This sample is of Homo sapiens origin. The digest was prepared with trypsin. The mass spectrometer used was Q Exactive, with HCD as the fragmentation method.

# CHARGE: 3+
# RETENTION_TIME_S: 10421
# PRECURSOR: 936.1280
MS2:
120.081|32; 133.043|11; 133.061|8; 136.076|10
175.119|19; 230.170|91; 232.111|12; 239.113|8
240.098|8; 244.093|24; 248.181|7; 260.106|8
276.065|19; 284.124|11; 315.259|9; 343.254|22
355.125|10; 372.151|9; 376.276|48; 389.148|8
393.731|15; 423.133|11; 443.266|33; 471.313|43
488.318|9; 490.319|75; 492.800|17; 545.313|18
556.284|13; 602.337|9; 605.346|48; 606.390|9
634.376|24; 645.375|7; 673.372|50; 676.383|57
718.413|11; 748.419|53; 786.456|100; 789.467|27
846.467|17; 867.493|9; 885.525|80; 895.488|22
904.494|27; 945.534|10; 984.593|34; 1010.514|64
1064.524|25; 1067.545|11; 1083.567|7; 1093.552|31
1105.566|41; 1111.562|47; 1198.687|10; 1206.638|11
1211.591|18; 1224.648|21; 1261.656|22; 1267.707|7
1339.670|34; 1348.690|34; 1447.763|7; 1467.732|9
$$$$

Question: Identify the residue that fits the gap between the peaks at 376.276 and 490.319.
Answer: For a gap of 114.043, the match is asparagine (N), with residue mass 114.043.

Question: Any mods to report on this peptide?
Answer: Yes. Present: a TMT 6/10/11-plex tag on the N-terminus, carbamidomethylation on C13 and a TMT 6/10/11-plex tag on K19.

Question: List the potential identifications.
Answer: [TMT6plex]-LQYNFDTIDQQFC[Carbamidomethyl]DLADNK[TMT6plex], 99%

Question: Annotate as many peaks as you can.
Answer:
376.276	y1
490.319	y2
605.346	y3
676.383	y4
789.467	y5
904.494	y6
1064.524	y7
1211.591	y8
343.254	b1
471.313	b2
634.376	b3
748.419	b4
895.488	b5
1010.514	b6
1111.562	b7
1224.648	b8
1339.670	b9
1467.732	b10
1093.552	b7-H2O
1206.638	b8-H2O
315.259	a1
867.493	a5
1083.567	a7
244.093	int DQ
276.065	int C[Carbamidomethyl]D
372.151	int DQQ
389.148	int C[Carbamidomethyl]DL
423.133	int FC[Carbamidomethyl]D
120.081	imm(F)
133.043	imm(C(cam))
136.076	imm(Y)
230.170	whole tag

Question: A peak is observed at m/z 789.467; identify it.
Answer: Peak at m/z 789.467, assigned y5: the last 5 residues (LADNK), charge 1+.